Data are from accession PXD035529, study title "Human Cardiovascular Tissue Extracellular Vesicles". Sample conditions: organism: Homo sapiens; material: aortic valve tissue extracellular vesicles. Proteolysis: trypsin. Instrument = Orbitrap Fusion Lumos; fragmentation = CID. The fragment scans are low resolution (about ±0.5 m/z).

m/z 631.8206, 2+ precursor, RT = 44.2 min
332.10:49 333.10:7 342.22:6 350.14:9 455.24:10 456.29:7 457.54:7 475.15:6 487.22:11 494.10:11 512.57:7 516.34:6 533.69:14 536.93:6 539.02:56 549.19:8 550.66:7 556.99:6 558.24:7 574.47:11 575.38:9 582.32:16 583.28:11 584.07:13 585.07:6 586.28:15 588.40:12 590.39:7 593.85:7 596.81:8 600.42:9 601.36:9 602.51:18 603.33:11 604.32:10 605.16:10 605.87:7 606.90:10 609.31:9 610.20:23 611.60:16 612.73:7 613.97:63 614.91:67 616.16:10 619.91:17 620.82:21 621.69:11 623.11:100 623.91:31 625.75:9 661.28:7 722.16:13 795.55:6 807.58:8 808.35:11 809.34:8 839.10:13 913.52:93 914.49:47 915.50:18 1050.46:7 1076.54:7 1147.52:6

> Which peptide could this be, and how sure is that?
VSM[Dioxidation]PDVDLNLK
Reliability: 90%
Other contenders: n/a

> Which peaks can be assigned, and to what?
| m/z | ion |
|---|---|
| 332.10 | b3-18 |
| 350.14 | b3 |
| 457.54 | y8^2 |
| 487.22 | y4 |
| 539.02 | y9^2 |
| 582.32 | y10^2 |
| 602.51 | y5 |
| 623.11 | p-18^2 |
| 661.28 | b6 |
| 913.52 | y8 |
| 914.49 | y8 iso1 |
| 1076.54 | y9 |